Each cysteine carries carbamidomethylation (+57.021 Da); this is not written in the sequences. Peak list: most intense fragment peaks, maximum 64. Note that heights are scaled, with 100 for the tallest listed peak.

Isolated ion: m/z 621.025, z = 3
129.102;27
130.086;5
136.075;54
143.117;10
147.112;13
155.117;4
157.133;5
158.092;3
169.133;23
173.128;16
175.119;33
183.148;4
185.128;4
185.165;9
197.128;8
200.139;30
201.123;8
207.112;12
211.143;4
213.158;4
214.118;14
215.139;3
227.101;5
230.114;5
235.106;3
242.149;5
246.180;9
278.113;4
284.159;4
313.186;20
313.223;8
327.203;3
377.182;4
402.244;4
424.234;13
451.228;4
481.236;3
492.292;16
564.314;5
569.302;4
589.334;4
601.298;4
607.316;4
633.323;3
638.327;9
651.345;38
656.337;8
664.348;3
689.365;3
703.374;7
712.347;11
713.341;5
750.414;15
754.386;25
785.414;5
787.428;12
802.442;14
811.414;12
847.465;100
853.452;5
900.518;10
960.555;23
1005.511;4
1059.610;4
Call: LAQIYNVVLPVSIFER - 0.99
Modified residues: none; Elemental formula: C88H141N21O23; Monoisotopic mass: 1860.0509 Da; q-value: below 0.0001; Source protein: CN hydrolase domain-containing protein (PTTT1_LOCUS50017, A0A8J9SIR9); Residues: 84-99; Protein's organism: Phaeodactylum tricornutum; Observed mass: 1860.053 Da; Residues whose order the peaks leave open: L1-A2, I4-Y5, F14-E15
Fragment assignments: 175.119 y1; 451.228 y3; 564.314 y4; 651.345 y5; 750.414 y6; 847.465 y7; 424.234 y7 2+; 960.555 y8; 1059.610 y9; 185.128 b2; 313.186 b3; 589.334 b5; 703.374 b6; 802.442 b7; 158.092 y1-NH3; 785.414 b7-NH3; 157.133 a2; 169.133 internal PV-CO; 173.128 internal SI-CO; 183.148 internal LP-CO; 185.165 internal VL-CO; 197.128 internal PV; 201.123 internal SI; 211.143 internal LP; 213.158 internal VL; 214.118 internal NV; 242.149 internal QI; 278.113 internal YN; 284.159 internal PVS; 377.182 internal YNV; 136.075 imm(Y)

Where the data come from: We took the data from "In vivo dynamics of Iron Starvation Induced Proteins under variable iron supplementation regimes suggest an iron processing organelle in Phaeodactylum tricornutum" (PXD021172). The sample was taken from Phaeodactylum tricornutum. The sample: material: cells. The protease used was trypsin. Instrument = Q Exactive Plus.